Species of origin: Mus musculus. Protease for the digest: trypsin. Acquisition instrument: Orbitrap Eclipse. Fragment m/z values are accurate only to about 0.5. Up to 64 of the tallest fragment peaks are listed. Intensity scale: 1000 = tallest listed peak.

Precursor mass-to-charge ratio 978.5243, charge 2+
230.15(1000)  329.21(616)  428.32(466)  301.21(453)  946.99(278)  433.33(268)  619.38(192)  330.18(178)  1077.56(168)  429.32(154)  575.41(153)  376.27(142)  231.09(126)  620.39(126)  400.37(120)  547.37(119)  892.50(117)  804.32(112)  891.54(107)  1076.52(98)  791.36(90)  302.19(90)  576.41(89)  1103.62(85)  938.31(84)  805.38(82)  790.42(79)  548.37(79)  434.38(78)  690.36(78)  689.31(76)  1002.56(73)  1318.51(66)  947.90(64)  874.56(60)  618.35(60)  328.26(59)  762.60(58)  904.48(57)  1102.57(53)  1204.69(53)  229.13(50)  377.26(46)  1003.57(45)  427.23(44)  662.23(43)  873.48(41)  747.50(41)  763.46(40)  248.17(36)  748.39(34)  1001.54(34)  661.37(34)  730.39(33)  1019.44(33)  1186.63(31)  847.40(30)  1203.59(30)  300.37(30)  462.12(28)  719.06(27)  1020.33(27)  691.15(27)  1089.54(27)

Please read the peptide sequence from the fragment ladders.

Precursor record: m/z 978.5243 | charge 2+ | neutral mass 1955.034 Da.

The y series is read from the C-terminus and starts from water plus a proton (19.018):
y1 376.27: +357.25 = K(+229.16)
y2 433.33: +57.06 = G
y3 619.38: +186.05 = W
y4 747.50: +128.12 = Q
y5 804.32: +56.82 = G
y6 891.54: +87.22 = S
Step from the final y ion to the whole peptide (MH+): 1064.50 = residues not identified by this step

Take a proton (1.007) as the start and read the b series from the N-terminus:
b1 329.21: +328.20 = V with the terminal +229.16
b2 428.32: +99.11 = V
b3 575.41: +147.09 = F
b4 689.31: +113.90 = N
b5 790.42: +101.11 = T

Across the two ladders, b 790.42 to the complement of y 891.54: 275.09 = a gap consistent with C(+57.02) + D, or F + Q, or M(+15.99) + Q

What the steps support is [+229.1629]-VVFNT<gap 275.09>SGQWGK[+229.1629]; they leave the rest open.

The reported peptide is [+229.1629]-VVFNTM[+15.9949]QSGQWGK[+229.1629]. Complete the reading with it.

275.09 Da is M[+15.9949]Q, whose residues add up to 275.094.
The whole peptide comes to 1955.034 Da, against 1955.034 measured.

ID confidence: near certain, 99%
Fragment ions: a1 at 301.21, b1 at 329.21, y1 at 376.27, y1 iso1 at 377.26, a2 at 400.37, b2 at 428.32, b2 iso1 at 429.32, y2 at 433.33, y2 iso1 at 434.38, a3 at 547.37, b3 at 575.41, y3 at 619.38, a4 at 661.37, b4 at 689.31, y4-NH3 at 730.39, y4 at 747.50, b5 at 790.42, y5 at 804.32, y6-H2O at 873.48, y6-NH3 at 874.56, y6 at 891.54, y7-H2O at 1001.54, y7-NH3 at 1002.56, y7-NH3 iso1 at 1003.57